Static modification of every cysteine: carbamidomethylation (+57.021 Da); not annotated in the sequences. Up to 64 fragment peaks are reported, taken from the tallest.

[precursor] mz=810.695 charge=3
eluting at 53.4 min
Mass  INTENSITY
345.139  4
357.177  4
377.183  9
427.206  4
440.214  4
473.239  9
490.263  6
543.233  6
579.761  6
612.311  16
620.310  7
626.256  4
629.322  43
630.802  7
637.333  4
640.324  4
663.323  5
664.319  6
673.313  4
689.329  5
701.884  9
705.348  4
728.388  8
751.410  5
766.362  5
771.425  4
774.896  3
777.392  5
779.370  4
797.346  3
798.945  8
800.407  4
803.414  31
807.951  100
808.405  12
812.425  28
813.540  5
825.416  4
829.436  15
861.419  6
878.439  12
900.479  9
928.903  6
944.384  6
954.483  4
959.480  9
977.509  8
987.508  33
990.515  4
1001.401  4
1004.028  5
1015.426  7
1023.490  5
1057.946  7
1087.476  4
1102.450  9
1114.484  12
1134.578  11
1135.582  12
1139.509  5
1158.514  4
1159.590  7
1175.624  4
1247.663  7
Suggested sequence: EVEDSELADVAAVSAGNNHEVGSM
Confidence in the match: 60%
Measured neutral mass: 2429.063 Da
Labelled peaks: [(944.384, "y9"), (1015.426, "y10"), (1087.476, "b10"), (1102.450, "y11"), (1158.514, "b11")]

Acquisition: Sample origin: Arabidopsis thaliana. Sample conditions: extract: IgG bead affinity purification, in-gel tryptic digest. Enzyme: trypsin. Instrument of acquisition: maXis.